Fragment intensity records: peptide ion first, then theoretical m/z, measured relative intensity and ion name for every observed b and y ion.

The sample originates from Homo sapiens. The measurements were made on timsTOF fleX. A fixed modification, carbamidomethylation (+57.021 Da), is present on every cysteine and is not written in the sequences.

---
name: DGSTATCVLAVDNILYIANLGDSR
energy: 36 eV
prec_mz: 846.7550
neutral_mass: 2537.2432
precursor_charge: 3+
Mz: [792.3193, 693.2509, 434.1994, 561.3011, 377.1779, 732.3635, 845.4476, 1121.5950, 1089.5648, 1304.5787, 1008.5109, 1075.5088, 732.3781, 661.3264, 533.2202, 547.2834]
ab: [100, 96, 91, 77, 75, 66, 63, 62, 55, 53, 51, 49, 47, 36, 34, 32]
annotation: ["b8", "b7", "y4", "y10 2+", "y3", "y7", "y8", "y10", "y20 2+", "b13", "y9", "b11", "y13 2+", "y6", "b6", "y5"]

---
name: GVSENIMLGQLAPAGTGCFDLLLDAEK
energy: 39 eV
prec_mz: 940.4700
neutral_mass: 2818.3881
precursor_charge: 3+
Mz: [487.2147, 1110.5555, 916.4986, 839.4113, 575.3035, 719.8478, 600.2988, 462.2195, 1142.5874, 1381.6906, 640.8132, 803.8927, 1029.5034, 1167.0977, 688.3876, 1224.1191, 895.9533, 1280.6191, 1213.6245, 1063.5670, 801.4716, 1606.7781, 844.4233]
ab: [100, 91, 78, 78, 76, 73, 62, 61, 59, 53, 53, 52, 48, 47, 42, 41, 41, 41, 34, 30, 24, 10, 9]
annotation: ["b5", "y21 2+", "y8", "y16 2+", "y5", "y13 2+", "b6", "y4", "b11", "y26 2+", "y11 2+", "y15 2+", "b10", "y22 2+", "y6", "y23 2+", "y17 2+", "y11", "b12", "y9", "y7", "y15", "b8"]

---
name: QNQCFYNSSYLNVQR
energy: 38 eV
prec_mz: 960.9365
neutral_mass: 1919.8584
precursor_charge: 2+
Mz: [841.3298, 531.1980, 1390.6750, 1243.6066, 516.2889, 303.1775, 1292.5001, 1678.7642, 879.4683, 955.3727, 629.3729, 966.5003, 792.4363, 1080.5432]
ab: [100, 94, 93, 69, 67, 58, 58, 55, 51, 49, 48, 42, 37, 16]
annotation: ["b6", "b4", "y11", "y10", "y4", "y2", "b10", "y13", "y7", "b7", "y5", "y8", "y6", "y9"]